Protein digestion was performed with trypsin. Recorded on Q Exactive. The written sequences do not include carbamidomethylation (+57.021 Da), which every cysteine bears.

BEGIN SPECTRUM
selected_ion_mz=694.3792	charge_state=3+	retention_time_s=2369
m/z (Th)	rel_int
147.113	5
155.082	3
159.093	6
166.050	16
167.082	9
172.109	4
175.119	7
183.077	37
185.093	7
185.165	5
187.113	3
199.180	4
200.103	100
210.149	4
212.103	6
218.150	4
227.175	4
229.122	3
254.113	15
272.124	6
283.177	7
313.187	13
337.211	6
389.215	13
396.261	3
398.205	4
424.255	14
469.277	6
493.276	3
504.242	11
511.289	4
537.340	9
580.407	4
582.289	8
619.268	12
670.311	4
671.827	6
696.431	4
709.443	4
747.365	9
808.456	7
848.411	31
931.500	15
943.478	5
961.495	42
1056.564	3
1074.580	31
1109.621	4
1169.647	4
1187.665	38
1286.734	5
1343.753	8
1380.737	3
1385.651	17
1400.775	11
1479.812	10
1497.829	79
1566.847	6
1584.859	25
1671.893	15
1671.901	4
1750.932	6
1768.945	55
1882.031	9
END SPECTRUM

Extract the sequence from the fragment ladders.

The neutral mass is 2080.116 Da for the 3+ precursor at m/z 694.3792.

y series read C-terminus first; origin at water plus a proton (19.018):
y1 147.113: +128.095 = K
y2 218.150: +71.037 = A
y4 389.215: +171.065 = a gap that could be G + N
y5 504.242: +115.027 = D
y6 619.268: +115.026 = D
y7 747.365: +128.097 = K
y8 848.411: +101.046 = T
y9 961.495: +113.084 = L/I
y10 1074.580: +113.085 = L/I
y11 1187.665: +113.085 = L/I
y12 1286.734: +99.069 = V
y13 1343.753: +57.019 = G
y14 1400.775: +57.022 = G
y15 1497.829: +97.054 = P
y16 1584.859: +87.030 = S
y17 1671.893: +87.034 = S
y18 1768.945: +97.052 = P
y19 1882.031: +113.086 = L/I
MH+ - last y ion: 199.09 = a gap that could be A + Q

b ions: N-terminus first, starting mass one proton (1.007):
b2 200.103: +199.096 = a gap that could be A + Q
b3 313.187: +113.084 = L/I

What the steps support is <199.096>LPSSPGGVLLLTKDD<171.065>AK; they leave the rest open. L = Leu or Ile.

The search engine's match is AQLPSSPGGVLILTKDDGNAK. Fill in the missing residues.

- AQ: calculated 199.096, observed 199.096
- GN: calculated 171.064, observed 171.065
Total: 2080.116 Da calculated, 2080.116 Da from the precursor.

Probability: 99%
What each peak is:
| m/z | ion |
|---|---|
| 147.113 | y1 |
| 155.082 | int. PG |
| 167.082 | int. PS-H2O |
| 172.109 | a2 |
| 183.077 | b2-NH3 |
| 185.093 | int. PS |
| 199.180 | int. LI-CO |
| 200.103 | b2 |
| 212.103 | int. PGG |
| 218.150 | y2 |
| 227.175 | int. LI |
| 254.113 | int. PSS-H2O |
| 272.124 | int. PSS |
| 313.187 | b3 |
| 389.215 | y4 |
| 424.255 | int. PGGVL |
| 504.242 | y5 |
| 537.340 | int. PGGVLI |
| 619.268 | y6 |
| 747.365 | y7 |
| 848.411 | y8 |
| 943.478 | y9-H2O |
| 961.495 | y9 |
| 1056.564 | y10-H2O |
| 1074.580 | y10 |
| 1169.647 | y11-H2O |
| 1187.665 | y11 |
| 1286.734 | y12 |
| 1343.753 | y13 |
| 1400.775 | y14 |
| 1479.812 | y15-H2O |
| 1497.829 | y15 |
| 1566.847 | y16-H2O |
| 1584.859 | y16 |
| 1671.893 | y17 |
| 1750.932 | y18-H2O |
| 1768.945 | y18 |
| 1882.031 | y19 |